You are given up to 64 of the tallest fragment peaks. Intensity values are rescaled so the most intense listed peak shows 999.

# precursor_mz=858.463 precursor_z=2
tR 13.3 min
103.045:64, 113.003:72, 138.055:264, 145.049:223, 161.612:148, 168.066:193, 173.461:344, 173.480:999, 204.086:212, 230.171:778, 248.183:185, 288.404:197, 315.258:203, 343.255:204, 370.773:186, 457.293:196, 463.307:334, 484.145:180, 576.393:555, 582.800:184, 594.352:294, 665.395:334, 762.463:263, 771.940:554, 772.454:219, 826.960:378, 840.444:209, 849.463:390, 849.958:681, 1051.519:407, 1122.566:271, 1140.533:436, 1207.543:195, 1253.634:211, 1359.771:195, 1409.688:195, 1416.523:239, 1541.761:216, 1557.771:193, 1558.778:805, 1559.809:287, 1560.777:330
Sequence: (+229.16)-LNHAC(+57.02)EADISK(+229.16) 0.99
Mods: a TMT 6/10/11-plex tag on the N-terminus, carbamidomethylation on C5 and a TMT 6/10/11-plex tag on K11
Calculated mass: 1714.9078 Da
Backbone bonds with an ion: 7 of 10
Species: Chlamydomonas reinhardtii
Order not shown by the fragments: C5-E6, A7-D8, S10-K11
Labelled peaks:
- 230.171: whole tag
- 315.258: a1
- 343.255: b1
- 457.293: b2
- 463.307: y2
- 576.393: y3
- 594.352: b3
- 665.395: b4
- 762.463: y5
- 849.463: parent-H2O^2
- 849.958: parent-NH3^2
- 1051.519: y7
- 1122.566: y8
- 1140.533: b8
- 1253.634: b9

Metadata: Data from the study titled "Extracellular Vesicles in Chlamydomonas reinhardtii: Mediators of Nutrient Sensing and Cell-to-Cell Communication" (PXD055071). The biological source of the sample is Chlamydomonas reinhardtii. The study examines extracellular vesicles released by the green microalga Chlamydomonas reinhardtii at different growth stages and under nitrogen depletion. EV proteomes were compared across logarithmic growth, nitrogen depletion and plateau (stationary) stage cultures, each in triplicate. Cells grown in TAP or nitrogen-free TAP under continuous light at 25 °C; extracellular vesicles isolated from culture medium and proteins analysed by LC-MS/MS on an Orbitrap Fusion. Sample details: material: extracellular vesicles from culture medium. Cleavage enzyme: trypsin. The measurements used Orbitrap Fusion as the mass spectrometer and HCD for fragmentation.